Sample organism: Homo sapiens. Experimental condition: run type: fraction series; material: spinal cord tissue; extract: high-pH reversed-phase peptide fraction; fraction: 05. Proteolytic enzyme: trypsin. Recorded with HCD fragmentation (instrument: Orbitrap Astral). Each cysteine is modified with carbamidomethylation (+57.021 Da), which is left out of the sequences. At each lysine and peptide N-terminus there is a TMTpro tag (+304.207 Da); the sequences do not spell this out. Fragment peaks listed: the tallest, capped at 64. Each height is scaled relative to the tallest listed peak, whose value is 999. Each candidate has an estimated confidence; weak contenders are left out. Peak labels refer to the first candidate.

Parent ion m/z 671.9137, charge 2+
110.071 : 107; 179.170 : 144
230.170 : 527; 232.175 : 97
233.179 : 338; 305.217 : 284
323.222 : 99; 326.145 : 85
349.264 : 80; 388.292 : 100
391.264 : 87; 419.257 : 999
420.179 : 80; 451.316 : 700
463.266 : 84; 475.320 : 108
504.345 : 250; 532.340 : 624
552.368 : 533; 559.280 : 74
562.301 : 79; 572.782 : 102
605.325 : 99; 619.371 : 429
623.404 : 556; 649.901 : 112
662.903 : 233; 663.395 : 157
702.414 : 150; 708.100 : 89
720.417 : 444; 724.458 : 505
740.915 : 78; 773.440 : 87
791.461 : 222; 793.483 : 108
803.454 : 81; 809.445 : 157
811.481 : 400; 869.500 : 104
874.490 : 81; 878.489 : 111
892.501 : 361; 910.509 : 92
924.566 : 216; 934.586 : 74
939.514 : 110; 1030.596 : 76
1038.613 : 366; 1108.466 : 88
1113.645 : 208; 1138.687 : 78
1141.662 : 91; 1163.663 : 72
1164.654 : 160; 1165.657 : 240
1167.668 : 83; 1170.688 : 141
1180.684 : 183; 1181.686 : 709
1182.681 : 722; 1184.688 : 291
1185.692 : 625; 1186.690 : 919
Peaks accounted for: {"y1 +K": 451.32, "y2 +T": 552.37, "y3 +A": 623.40, "y4 +T": 724.46, "y5 +S": 811.48, "y6 +L": 924.57, "b1 +N": 419.26, "b2 +L": 532.34, "b3 +S": 619.37, "b4 +T": 720.42, "b5 +A": 791.46, "b6 +T": 892.50, "y5-H2O": 793.48, "b4-H2O": 702.41, "b5-H2O": 773.44, "b6-H2O": 874.49, "a1": 391.26, "a2": 504.35, "prec-H2O++": 662.90, "prec-NH3++": 663.40}
Putative peptide: NLSTATK (99%)
Modified residues: only the fixed ones; Chemical formula: C46[13C]14H105N11[15N]4O18; Calculated mass: 1341.8113 Da; Matched intensity: 46%; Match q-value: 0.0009; From protein: Prefoldin subunit 3 (VBP1, P61758); Position in protein: 147-153; Observed mass: 1341.813 Da; Residues whose order the peaks leave open: none